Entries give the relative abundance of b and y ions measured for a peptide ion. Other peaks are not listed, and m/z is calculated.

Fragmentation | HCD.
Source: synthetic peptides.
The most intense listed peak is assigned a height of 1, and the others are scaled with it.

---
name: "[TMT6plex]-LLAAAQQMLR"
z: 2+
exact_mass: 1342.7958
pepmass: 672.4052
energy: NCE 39
peakList:
- [175.119, 0.710, "y1"]
- [288.203, 0.080, "y2"]
- [343.254, 1.000, "b1"]
- [419.243, 0.070, "y3"]
- [456.338, 0.490, "b2"]
- [527.375, 0.420, "b3"]
- [547.302, 0.060, "y4"]
- [598.413, 0.610, "b4"]
- [669.450, 0.440, "b5"]
- [675.361, 0.060, "y5"]
- [746.398, 0.140, "y6"]
- [797.508, 0.320, "b6"]
- [817.435, 0.240, "y7"]
- [888.472, 0.440, "y8"]
- [925.567, 0.210, "b7"]
- [1001.556, 0.640, "y9"]
- [1056.607, 0.100, "b8"]

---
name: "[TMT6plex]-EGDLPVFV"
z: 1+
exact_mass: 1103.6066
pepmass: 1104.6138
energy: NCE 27
peakList:
- [265.155, 0.030, "y2"]
- [359.213, 0.090, "b1"]
- [416.234, 0.030, "b2"]
- [461.276, 0.080, "y4"]
- [531.261, 1.000, "b3"]
- [574.360, 0.030, "y5"]
- [644.345, 0.980, "b4"]
- [741.398, 0.100, "b5"]
- [840.466, 0.380, "b6"]
- [987.535, 0.270, "b7"]

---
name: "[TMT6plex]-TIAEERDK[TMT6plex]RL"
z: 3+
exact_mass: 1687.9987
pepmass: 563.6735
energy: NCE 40
peakList:
- [288.203, 0.097, "y2"]
- [323.234, 0.807, "y3++"]
- [331.218, 0.403, "b1"]
- [380.748, 0.210, "y4++"]
- [444.302, 0.323, "b2"]
- [458.798, 0.210, "y5++"]
- [465.266, 0.210, "b6++"]
- [515.339, 0.548, "b3"]
- [522.780, 1.000, "b7++"]
- [523.319, 0.645, "y6++"]
- [623.359, 0.129, "y8++"]
- [644.382, 0.968, "b4"]
- [645.461, 0.807, "y3"]
- [679.901, 0.371, "y9++"]
- [701.409, 0.387, "b8++"]
- [773.424, 0.274, "b5"]
- [929.525, 0.081, "b6"]
- [1044.552, 0.226, "b7"]